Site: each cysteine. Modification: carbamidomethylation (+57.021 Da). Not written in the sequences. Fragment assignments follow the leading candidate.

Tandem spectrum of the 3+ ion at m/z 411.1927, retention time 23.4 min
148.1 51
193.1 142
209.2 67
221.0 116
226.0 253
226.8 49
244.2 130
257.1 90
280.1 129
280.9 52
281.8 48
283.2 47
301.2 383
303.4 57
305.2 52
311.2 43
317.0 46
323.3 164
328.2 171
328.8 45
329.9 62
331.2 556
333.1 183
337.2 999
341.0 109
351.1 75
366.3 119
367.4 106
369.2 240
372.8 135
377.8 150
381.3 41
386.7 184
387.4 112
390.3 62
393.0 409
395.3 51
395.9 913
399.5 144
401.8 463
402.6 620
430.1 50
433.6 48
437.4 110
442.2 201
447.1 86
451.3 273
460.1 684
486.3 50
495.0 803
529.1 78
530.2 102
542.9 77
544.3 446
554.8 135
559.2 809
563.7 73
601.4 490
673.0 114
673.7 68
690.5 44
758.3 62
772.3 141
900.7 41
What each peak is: 331.2 [y3 +PSK]; 460.1 [y4 +E]; 280.1 [y5++ +V]; 437.4 [y8++ +GPC]; 495.0 [y9++ +N(deam)]; 244.2 [b2 +DK]; 257.1 [b5++ +N(deam)GP]; 337.2 [b6++ +C]; 772.3 [b7 +V]; 386.7 [b7++]; 451.3 [b8++ +E]; 226.0 [b2-H2O]; 341.0 [b3-H2O]; 328.2 [b6-H2O++]; 377.8 [b7-H2O++]; 442.2 [y4-H2O or b8-H2O++]; 559.2 [y5 or y10++]
Leading candidate: DKN(deam)GPCVEPSK 0.95
PTMs: deamidation on N3
Formula: C50H82N14O20S
Mass error: +1.0 ppm
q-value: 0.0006
Observed mass: 1230.556 Da
Residues the ladder does not order: D1-K2, G4-P5, P9-K11

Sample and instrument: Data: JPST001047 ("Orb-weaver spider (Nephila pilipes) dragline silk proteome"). Species of origin: Nephila pilipes. Sample conditions: material: dragline silk. Proteins were digested with trypsin. MS/MS acquired on LTQ Orbitrap. Expect fragment mass errors of up to 0.5 m/z.